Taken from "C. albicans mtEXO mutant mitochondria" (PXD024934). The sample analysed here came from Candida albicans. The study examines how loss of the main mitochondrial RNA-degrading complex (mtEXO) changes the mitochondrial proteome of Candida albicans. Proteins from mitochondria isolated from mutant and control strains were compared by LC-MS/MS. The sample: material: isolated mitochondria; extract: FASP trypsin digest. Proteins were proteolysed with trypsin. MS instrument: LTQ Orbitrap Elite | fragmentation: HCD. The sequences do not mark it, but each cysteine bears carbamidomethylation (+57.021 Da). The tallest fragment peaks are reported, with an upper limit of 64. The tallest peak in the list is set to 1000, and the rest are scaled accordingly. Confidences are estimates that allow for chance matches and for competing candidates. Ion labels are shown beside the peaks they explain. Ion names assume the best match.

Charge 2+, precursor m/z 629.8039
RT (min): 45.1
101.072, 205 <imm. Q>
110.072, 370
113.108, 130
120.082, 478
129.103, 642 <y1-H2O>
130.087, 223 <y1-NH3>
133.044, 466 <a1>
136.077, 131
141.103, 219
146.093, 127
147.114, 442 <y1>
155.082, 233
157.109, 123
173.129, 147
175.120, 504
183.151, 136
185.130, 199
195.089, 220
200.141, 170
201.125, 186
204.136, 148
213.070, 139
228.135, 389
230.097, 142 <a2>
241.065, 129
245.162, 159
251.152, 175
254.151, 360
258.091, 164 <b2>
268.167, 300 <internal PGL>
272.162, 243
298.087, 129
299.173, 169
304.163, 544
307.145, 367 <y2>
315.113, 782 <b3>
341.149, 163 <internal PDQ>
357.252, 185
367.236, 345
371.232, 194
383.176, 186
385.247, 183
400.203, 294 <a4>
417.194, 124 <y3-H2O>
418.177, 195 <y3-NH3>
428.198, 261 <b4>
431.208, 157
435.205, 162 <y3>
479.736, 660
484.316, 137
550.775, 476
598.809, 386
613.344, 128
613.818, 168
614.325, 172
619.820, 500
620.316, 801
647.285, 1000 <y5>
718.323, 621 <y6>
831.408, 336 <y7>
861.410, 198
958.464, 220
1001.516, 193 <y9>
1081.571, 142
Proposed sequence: CPGLIAPDQCK - near certain, 99%
Calculated monoisotopic mass: 1257.5846 Da; Share of listed intensity explained: 39%; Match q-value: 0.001; From protein: Succinate--CoA ligase [ADP-forming] subunit alpha, mitochondrial (LSC1, Q5A8X6); Location: 147-157; Cleavage: one end was not made by the enzyme; Stretches of unproven order: C1-P2, P7-D8